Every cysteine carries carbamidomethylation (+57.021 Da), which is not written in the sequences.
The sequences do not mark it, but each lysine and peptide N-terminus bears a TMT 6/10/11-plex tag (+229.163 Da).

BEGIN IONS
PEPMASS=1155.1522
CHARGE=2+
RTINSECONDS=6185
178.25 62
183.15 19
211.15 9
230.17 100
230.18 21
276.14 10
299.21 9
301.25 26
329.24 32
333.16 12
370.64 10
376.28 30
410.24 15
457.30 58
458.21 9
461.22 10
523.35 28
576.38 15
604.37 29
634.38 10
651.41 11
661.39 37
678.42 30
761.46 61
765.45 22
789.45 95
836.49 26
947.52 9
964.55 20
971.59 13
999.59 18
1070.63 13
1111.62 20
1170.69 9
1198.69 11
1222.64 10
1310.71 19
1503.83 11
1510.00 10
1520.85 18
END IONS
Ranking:
#1 VQFGQPIAQFQANQFK | 99%
Mods: only the fixed ones
Chemical formula: C102[13C]8H167N25[15N]2O27
Precursor error: +7.1 ppm
Share of listed intensity explained: 85%
Protein: Acyl-CoA dehydrogenase domain protein (Dhaf_2863, B8FXG7)
Position in protein: 269-284
Taxon: Desulfitobacterium hafniense
Precursor neutral mass: 2308.290 Da
Stretches of unproven order: P6-I7
Peak identities: 183.15 int. PI-CO; 211.15 int. PI; 230.17 tag ion; 276.14 int. QF; 301.25 a(1); 329.24 b(1); 333.16 int. QFG; 376.28 y(1); 410.24 int. QPIA; 457.30 b(2); 461.22 int. QFGQ; 523.35 y(2); 576.38 a(3); 604.37 b(3); 634.38 y(3)-NH3; 651.41 y(3); 661.39 b(4); 761.46 a(5); 765.45 y(4); 789.45 b(5); 836.49 y(5); 947.52 y(6)-NH3; 964.55 y(6); 971.59 a(7); 999.59 b(7); 1070.63 b(8); 1111.62 y(7); 1170.69 a(9); 1198.69 b(9); 1222.64 y(8)-NH3; 1310.71 y(9); 1503.83 y(11)-NH3; 1520.85 y(11)

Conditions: The sample was prepared from Desulfitobacterium hafniense DCB-2. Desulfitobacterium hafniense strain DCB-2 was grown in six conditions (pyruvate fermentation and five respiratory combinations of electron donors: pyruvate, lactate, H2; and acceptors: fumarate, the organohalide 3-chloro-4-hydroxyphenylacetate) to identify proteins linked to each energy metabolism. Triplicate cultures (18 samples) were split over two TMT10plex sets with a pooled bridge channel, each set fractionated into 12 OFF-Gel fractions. The sample: strain: DCB-2; material: cells; extract: OFF-Gel peptide fraction; fraction: 12. The protein sample was treated with trypsin for digestion. The mass spectrometer used was Orbitrap Fusion Lumos, with HCD as the fragmentation method.